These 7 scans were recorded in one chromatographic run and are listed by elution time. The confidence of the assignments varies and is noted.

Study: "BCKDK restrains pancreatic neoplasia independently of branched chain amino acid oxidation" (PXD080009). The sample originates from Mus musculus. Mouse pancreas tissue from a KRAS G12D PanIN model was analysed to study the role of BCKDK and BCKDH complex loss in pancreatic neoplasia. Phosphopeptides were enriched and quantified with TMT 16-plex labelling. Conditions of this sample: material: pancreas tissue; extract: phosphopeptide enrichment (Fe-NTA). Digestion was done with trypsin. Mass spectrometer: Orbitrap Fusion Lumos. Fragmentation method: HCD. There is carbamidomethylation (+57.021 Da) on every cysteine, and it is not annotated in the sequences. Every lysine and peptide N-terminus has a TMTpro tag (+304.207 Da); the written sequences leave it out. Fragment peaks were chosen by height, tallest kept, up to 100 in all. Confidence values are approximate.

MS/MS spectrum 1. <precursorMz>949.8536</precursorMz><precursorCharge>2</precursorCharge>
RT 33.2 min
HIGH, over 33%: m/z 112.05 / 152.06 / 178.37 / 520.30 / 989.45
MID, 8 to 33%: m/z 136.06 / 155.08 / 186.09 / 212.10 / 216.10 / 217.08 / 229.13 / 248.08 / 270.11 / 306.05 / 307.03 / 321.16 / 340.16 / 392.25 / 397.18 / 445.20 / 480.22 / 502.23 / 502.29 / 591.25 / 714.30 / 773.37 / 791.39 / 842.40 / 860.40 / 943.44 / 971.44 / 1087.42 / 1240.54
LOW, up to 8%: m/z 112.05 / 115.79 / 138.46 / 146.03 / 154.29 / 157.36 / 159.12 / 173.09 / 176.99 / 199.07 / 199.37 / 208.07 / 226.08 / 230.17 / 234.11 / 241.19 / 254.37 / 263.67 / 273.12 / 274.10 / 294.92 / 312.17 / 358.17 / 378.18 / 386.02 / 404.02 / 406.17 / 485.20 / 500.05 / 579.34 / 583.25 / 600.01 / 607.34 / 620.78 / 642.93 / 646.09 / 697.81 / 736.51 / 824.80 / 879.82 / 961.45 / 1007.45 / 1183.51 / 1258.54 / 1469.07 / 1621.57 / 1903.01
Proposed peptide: SQSS[Phospho]DS[Phospho]EPDGPGGQS
Match probability: 98%
Elemental formula: C62[13C]7H110N18[15N]2O38P2
Share of listed intensity explained: 27%
Bonds covered: 7 of 14
Peaks accounted for:
212.10 → internal GPG
216.10 → y2-H2O
217.08 → y2-NH3
234.11 → y2
270.11 → internal PDG
273.12 → y3-H2O
274.10 → y3-NH3
340.16 → internal PGGQ
392.25 → b1
445.20 → y5
485.20 → y6-NH3
502.23 → y6
502.29 → b2-H2O
520.30 → b2
579.34 → a3
607.34 → b3
714.30 → y8
791.39 → b5-H3PO4
1087.42 → b7-H3PO4

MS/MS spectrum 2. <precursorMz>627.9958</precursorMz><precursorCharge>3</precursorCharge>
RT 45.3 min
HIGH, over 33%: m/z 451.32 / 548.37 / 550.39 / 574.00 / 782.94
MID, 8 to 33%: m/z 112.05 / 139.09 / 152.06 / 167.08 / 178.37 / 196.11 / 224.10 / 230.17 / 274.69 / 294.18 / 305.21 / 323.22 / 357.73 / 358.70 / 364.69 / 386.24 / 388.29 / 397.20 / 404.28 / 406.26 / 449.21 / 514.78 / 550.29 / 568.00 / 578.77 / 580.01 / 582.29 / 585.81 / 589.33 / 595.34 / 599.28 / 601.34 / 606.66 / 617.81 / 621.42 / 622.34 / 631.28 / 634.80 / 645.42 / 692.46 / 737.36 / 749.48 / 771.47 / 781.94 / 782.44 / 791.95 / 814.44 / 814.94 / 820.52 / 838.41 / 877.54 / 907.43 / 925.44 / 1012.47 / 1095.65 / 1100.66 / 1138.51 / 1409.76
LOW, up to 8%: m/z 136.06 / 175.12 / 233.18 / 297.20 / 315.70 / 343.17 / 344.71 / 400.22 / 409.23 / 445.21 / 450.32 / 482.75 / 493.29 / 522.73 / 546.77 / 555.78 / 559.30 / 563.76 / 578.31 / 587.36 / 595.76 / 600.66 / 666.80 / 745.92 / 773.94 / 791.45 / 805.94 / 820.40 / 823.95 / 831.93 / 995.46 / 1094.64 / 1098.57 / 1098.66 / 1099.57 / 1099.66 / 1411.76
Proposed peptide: RGS[Phospho]ETM[Oxidation]AGAAVK
Match probability: 99%
Elemental formula: C63[13C]14H135N18[15N]4O27PS
Share of listed intensity explained: 29%
Bonds covered: 7 of 11
Peaks accounted for:
294.18 → b3-H3PO4(2+)
305.21 → intact tag
343.17 → b3(2+)
358.70 → b4-H3PO4(2+)
409.23 → b5-H3PO4(2+)
449.21 → b5-H2O(2+)
451.32 → y1
482.75 → b6-H3PO4(2+)
522.73 → b6-H2O(2+)
546.77 → b8-H3PO4(2+)
550.39 → y2
582.29 → b9-H3PO4(2+)
587.36 → b3-H3PO4
595.34 → precursor-H3PO4(3+)
595.76 → b8(2+)
606.66 → precursor-CH4SO(3+)
617.81 → b10-H3PO4(2+)
621.42 → y3
631.28 → b9(2+)
666.80 → b10(2+)
692.46 → y4
749.48 → y5
820.52 → y6

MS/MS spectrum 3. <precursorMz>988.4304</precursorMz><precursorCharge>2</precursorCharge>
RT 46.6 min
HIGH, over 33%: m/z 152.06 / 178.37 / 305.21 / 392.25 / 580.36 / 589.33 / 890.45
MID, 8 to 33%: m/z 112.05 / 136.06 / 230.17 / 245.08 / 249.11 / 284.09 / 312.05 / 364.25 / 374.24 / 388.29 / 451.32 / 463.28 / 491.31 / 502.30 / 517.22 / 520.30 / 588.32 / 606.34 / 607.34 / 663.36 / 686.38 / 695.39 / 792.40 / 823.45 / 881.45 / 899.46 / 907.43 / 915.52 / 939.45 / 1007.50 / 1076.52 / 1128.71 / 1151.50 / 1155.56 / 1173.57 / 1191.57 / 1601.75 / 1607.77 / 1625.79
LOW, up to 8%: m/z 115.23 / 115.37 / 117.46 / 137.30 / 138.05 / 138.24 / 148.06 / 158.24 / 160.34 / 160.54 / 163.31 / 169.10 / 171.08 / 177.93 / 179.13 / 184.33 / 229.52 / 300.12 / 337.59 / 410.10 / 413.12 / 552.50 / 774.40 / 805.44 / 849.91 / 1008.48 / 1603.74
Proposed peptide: SAGS[Phospho]PSS[Phospho]DQDEK
Match probability: 55%
Close rivals: SAGSPS[Phospho]S[Phospho]DQDEK (35%); SAGS[Phospho]PS[Phospho]SDQDEK (10%)
The fragments leave the site open.
Peaks accounted for, assuming the first:
305.21 → intact tag
364.25 → a1
392.25 → b1
451.32 → y1
463.28 → b2
502.30 → b3-H2O
520.30 → b3
580.36 → y2
589.33 → b4-H3PO4
686.38 → b5-H3PO4
695.39 → y3
805.44 → y4-H2O
823.45 → y4
939.45 → precursor-H3PO4(2+)
1007.50 → y6-H3PO4
1191.57 → y8-H3PO4

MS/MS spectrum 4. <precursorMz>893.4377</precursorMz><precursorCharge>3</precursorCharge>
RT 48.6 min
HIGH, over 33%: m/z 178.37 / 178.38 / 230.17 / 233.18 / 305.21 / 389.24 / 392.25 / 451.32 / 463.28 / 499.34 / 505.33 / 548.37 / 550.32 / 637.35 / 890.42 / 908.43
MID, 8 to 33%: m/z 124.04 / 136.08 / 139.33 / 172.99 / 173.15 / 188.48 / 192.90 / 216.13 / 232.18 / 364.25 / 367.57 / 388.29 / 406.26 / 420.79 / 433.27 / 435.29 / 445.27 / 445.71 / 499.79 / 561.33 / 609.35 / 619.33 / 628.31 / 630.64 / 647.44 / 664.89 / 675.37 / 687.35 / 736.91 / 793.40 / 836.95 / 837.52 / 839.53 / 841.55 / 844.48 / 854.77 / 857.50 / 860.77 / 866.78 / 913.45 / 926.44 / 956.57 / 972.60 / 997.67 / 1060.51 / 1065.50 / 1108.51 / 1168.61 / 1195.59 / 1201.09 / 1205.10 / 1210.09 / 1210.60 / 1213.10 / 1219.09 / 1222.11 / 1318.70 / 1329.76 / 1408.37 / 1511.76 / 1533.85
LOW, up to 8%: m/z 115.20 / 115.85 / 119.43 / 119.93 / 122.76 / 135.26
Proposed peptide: SASSSS[Phospho]DAEGSSEDNKK
Match probability: 65%
Close rivals: SASSS[Phospho]SDAEGSSEDNKK (30%)
The fragments leave the site open.
Peaks accounted for, assuming the first:
305.21 → intact tag
364.25 → a1
392.25 → b1
435.29 → a2
445.27 → b2-H2O
451.32 → y1
463.28 → b2
499.34 → y3(2+)
550.32 → b3
609.35 → a4
619.33 → b4-H2O
637.35 → b4
664.89 → y6(2+)
736.91 → y8(2+)
793.40 → b6-H3PO4
836.95 → y10(2+)
860.77 → precursor-H3PO4(3+)
908.43 → b7-H3PO4
997.67 → y3
1065.50 → b16-H3PO4(2+)
1108.51 → y15(2+)

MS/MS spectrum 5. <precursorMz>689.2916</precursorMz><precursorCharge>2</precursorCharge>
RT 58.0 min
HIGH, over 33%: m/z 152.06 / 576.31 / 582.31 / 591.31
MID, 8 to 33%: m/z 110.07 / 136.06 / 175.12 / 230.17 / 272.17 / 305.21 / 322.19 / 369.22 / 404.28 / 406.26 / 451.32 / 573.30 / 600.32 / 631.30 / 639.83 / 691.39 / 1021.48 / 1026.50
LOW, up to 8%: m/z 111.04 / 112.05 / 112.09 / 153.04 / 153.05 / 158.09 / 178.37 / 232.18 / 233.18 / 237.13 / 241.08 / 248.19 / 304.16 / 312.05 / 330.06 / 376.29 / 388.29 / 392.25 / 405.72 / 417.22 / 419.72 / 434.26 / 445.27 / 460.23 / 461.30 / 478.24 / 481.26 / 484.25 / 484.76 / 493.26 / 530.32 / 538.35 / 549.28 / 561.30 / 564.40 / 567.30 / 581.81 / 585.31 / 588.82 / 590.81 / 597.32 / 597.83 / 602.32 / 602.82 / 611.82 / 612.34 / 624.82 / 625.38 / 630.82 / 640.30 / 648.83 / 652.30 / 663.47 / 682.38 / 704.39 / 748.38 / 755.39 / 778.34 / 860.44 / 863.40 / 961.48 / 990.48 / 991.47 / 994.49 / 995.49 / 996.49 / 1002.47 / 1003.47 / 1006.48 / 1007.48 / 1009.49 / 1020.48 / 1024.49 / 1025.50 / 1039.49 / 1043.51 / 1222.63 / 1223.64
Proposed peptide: VGS[Phospho]SSSS[Phospho]FR
Match probability: 60%
Close rivals: VGS[Phospho]SSS[Phospho]SFR (25%); none of these (15%)
The fragments leave the site open.
Peaks accounted for, assuming the first:
112.09 → Imm-R-NH3
158.09 → y1-NH3
175.12 → y1
305.21 → intact tag
322.19 → y2
376.29 → a1
404.28 → b1
461.30 → b2
478.24 → y4-H3PO4
530.32 → b3-H3PO4
600.32 → a3
640.30 → precursor-H3PO4(2+)
652.30 → y6-H3PO4
704.39 → b5-H3PO4

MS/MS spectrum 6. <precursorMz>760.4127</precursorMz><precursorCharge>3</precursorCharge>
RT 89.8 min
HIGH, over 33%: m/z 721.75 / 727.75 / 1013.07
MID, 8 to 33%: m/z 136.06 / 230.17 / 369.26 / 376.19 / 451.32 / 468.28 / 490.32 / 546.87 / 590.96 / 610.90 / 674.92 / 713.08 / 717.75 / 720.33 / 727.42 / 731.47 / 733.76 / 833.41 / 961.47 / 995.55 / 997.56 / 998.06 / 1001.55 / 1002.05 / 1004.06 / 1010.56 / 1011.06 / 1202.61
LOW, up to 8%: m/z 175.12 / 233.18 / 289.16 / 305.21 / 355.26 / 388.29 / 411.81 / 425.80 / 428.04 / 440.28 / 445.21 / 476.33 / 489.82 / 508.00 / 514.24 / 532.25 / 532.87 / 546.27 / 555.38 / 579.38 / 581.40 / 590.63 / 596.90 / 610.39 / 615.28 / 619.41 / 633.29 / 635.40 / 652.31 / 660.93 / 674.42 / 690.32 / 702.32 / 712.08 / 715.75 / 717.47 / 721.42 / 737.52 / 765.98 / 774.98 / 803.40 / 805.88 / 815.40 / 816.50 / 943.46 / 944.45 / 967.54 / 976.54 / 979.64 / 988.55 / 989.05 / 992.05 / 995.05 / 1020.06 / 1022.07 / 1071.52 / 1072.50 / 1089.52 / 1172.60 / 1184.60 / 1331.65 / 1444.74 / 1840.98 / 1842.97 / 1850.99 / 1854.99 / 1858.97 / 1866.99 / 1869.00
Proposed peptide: KLELQQLSTSS[Phospho]SGGR
Match probability: 75%
Close rivals: KLELQQLSTS[Phospho]SSGGR (15%); KLELQQLST[Phospho]SSSGGR (5%)
The fragments leave the site open.
Peaks accounted for, assuming the first:
175.12 → y1
289.16 → y3
305.21 → intact tag
369.26 → b1(2+)
376.19 → y4
425.80 → b2(2+)
445.21 → y5-H3PO4
490.32 → b3(2+)
532.25 → y6-H3PO4
546.87 → b4(2+)
610.90 → b5(2+)
633.29 → y7-H3PO4
674.92 → b6(2+)
720.33 → y8-H3PO4
727.75 → precursor-H3PO4(3+)
731.47 → b7(2+)
737.52 → b1
765.98 → b8-H2O(2+)
774.98 → b8(2+)
816.50 → b9-H2O(2+)
833.41 → y9-H3PO4
961.47 → y10-H3PO4
979.64 → b3
1089.52 → y11-H3PO4
1202.61 → y12-H3PO4
1331.65 → y13-H3PO4
1444.74 → y14-H3PO4

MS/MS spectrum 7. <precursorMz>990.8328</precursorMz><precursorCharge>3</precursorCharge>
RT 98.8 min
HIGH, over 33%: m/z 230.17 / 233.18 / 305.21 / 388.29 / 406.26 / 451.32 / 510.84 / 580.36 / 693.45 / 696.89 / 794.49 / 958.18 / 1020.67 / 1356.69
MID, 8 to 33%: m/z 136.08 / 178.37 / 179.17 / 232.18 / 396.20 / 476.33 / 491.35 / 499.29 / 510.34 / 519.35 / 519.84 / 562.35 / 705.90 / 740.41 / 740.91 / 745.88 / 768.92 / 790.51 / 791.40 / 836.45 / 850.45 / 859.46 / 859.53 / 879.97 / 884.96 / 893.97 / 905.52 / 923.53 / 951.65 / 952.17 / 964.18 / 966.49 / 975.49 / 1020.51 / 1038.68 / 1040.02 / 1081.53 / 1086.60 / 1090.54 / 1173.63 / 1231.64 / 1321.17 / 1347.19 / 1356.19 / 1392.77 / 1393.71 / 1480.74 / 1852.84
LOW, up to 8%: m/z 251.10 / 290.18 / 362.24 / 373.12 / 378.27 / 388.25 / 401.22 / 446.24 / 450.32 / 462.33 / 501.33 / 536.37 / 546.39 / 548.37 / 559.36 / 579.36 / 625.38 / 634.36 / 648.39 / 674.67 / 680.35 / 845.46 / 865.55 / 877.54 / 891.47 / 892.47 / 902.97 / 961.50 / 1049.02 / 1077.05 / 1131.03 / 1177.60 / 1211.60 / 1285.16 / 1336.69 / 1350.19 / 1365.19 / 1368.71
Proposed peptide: TIKS[Phospho]PCDSGYSYETIEK
Match probability: 99%
Elemental formula: C109[13C]21H208N23[15N]6O44PS
Share of listed intensity explained: 58%
Bonds covered: 14 of 16
Peaks accounted for:
136.08 → Imm-Y
251.10 → internal YS
305.21 → intact tag
373.12 → internal PCD
378.27 → a1
406.26 → b1
451.32 → y1
476.33 → b3(2+)
491.35 → a2
501.33 → b2-H2O
510.84 → b4-H3PO4(2+)
519.35 → b2
546.39 → internal IK
559.36 → b5-H3PO4(2+)
562.35 → y2-H2O
580.36 → y2
693.45 → y3
696.89 → b7-H3PO4(2+)
740.41 → b8-H3PO4(2+)
740.91 → b8-H3PO4(2+) M+1
745.88 → b7(2+)
768.92 → b9-H3PO4(2+)
794.49 → y4
850.45 → b10-H3PO4(2+)
893.97 → b11-H3PO4(2+)
905.52 → y5-H2O
923.53 → y5
951.65 → b3
958.18 → precursor-H3PO4(3+)
975.49 → b12-H3PO4(2+)
1020.67 → b4-H3PO4
1040.02 → b13-H3PO4(2+)
1086.60 → y6
1090.54 → b14-H3PO4(2+)
1131.03 → b14-NH3(2+)
1173.63 → y7
1177.60 → y15-H3PO4(2+)
1211.60 → b16-H3PO4(2+)
1336.69 → y8
1392.77 → b7-H3PO4
1393.71 → y9
1480.74 → y10
1852.84 → y13